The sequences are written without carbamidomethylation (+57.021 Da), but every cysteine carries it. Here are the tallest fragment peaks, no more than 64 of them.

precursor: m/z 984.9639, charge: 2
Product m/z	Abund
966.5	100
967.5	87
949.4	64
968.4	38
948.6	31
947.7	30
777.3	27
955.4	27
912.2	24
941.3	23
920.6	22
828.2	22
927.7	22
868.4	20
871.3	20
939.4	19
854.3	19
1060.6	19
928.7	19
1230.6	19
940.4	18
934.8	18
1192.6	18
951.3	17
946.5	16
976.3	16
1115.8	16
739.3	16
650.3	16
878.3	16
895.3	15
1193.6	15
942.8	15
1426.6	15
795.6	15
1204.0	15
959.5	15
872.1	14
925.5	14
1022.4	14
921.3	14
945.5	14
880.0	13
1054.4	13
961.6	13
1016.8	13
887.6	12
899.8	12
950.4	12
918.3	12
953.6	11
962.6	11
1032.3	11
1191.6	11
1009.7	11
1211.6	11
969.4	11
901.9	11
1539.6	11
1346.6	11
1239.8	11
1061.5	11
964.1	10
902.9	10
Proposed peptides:
- GKEDISQNKDDSSLSMSK (99%)
Elemental formula: C78H133N23O34S | Calculated mass: 1967.9106 Da | Precursor mass error: +1.3 ppm | Explained intensity: 10% | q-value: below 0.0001 | From protein: Oxysterol-binding protein-related protein 8 (Osbpl8, B9EJ86) | Residues: 77-94 | Neutral mass: 1967.913 Da
Annotated peaks: y7+ 739.3, y8+ or b8-H2O+ 854.3, y17-H2O++ 947.7, y11+ 1211.6, b11+ 1230.6, y13+ 1426.6, y14+ 1539.6

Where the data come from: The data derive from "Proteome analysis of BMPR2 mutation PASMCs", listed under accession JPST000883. The sample analysed here came from Mus musculus. enzyme=trypsin. Mass spectrometer used: Orbitrap Fusion ETD. Expect fragment mass errors of up to 0.5 m/z.